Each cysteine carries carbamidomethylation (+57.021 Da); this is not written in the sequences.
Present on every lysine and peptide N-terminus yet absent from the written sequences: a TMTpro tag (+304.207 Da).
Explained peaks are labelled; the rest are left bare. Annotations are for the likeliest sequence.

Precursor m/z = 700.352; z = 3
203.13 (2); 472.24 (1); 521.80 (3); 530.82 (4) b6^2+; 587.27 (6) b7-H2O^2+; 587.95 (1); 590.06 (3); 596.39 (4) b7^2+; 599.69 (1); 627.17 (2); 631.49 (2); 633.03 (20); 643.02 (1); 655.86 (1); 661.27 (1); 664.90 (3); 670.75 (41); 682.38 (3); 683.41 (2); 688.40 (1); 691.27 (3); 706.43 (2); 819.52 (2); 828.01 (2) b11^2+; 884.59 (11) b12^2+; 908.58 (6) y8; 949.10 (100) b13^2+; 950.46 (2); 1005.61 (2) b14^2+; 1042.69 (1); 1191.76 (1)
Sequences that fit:
- TNYFETMPTHQLELA: 0.90
Mods: only the fixed ones
Elemental formula: C88[13C]7H144N20[15N]2O29S
Calculated monoisotopic mass: 2098.0366 Da
Explained intensity: 58%
Backbone bonds with an ion: 6 of 14
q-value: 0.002
Measured neutral mass: 2098.034 Da
Specificity: one end was not made by the enzyme
Residues the ladder does not order: T1-T6, P8-Q11

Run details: The sample originates from Streptomyces venezuelae. Recorded for this sample: strain: NRRL B-65442; material: mycelium from agar colonies; time: 5 days; mixed channels: wild type and mtrA deletion, each on MYM agar and R2YE agar; genome: NZ_CP018074.1. Protease for the digest: trypsin. MS2 spectra: CID, acquired on Orbitrap Eclipse. Low-resolution MS/MS; allow 0.5 m/z on fragment masses.